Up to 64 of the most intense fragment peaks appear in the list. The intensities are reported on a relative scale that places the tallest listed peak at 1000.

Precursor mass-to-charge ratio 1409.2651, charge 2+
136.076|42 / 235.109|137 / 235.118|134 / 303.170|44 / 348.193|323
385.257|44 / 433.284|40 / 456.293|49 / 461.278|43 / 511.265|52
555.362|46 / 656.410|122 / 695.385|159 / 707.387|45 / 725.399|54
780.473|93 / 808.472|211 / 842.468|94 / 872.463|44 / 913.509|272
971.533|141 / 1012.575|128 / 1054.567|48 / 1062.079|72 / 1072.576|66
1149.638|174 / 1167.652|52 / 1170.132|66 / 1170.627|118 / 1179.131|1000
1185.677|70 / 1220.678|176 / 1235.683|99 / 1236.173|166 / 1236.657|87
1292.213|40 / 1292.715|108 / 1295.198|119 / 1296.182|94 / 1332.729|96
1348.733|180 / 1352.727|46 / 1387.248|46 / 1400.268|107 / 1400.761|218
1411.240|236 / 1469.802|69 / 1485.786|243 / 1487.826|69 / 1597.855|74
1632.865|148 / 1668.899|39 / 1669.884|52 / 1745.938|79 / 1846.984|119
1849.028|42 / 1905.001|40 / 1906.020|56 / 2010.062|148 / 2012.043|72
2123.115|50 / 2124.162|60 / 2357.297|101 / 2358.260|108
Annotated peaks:
imm(Y) 136.08
b2 235.11
internal PH 235.12
b3 348.19
y3 385.26
a4 433.28
y4 456.29
b4 461.28
internal PHLY 511.27
y5 555.36
y6 656.41
b6 695.39
internal PHLYTL 725.40
a7 780.47
b7 808.47
y8 842.47
y9 913.51
b8 971.53
y10 1012.58
b9-H2O 1054.57
y19^2 1062.08
b9 1072.58
y11 1149.64
b10-H2O 1167.65
y21-H2O^2 1170.13
y21-NH3^2 1170.63
y21^2 1179.13
b10 1185.68
y12 1220.68
y22^2 1235.68
y23^2 1292.21
y23^2+i 1292.72
b23^2 1295.20
b11 1332.73
y13 1348.73
prec-H2O^2 1400.27
prec-NH3^2 1400.76
b12 1469.80
y14 1485.79
b13 1597.86
y15 1632.87
b14 1668.90
y16 1745.94
y17 1846.98
b16 1905.00
b16+i 1906.02
y18 2010.06
y19 2123.12
y21 2357.30
Interpretation: YALLPHLYTLFHQAHVAGETVARPL (confidence 0.99)
PTMs: none
Molecular formula: C133H201N35O33
Calculated monoisotopic mass: 2816.5126 Da
Precursor error: +1.1 ppm
Explained intensity: 84%
Source protein: Lysosomal alpha-glucosidase (GAA, P10253)
Location: 703-727

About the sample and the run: Source organism: Homo sapiens. Fragmentation was carried out by HCD.